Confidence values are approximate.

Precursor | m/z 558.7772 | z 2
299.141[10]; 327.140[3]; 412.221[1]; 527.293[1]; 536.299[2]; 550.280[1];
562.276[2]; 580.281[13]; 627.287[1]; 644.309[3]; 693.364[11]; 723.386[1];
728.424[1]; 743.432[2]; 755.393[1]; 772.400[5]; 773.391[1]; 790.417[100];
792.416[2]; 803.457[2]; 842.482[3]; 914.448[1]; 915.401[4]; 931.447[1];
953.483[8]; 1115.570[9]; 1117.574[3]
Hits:
#1 YYPLSNMTK	secure
Modified residues: none
Precursor mass error: +6.9 ppm
Bond coverage: 4 of 8
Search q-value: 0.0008
Measured neutral mass: 1115.540 Da
Explained peaks: 790.417 y7, 580.281 y5, 693.364 y6, 299.141 a2, 953.483 y8, 772.400 y7-H2O, 327.140 b2, 644.309 int. PLSNMT, 562.276 y5-H2O, 773.391 y7-NH3, 412.221 int. PLSN

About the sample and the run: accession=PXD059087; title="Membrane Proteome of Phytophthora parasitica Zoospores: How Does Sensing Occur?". Species: Phytophthora nicotianae. The sample: material: zoospore flagella membrane fraction; time: zoospore stage; medium: V8 liquid medium, then 2% water agar for 7 days, zoospores released in water; extract: membrane-enriched (Mem-PER), SDS-PAGE gel band in-gel tryptic digest. Enzyme: trypsin. The data come from timsTOF Pro.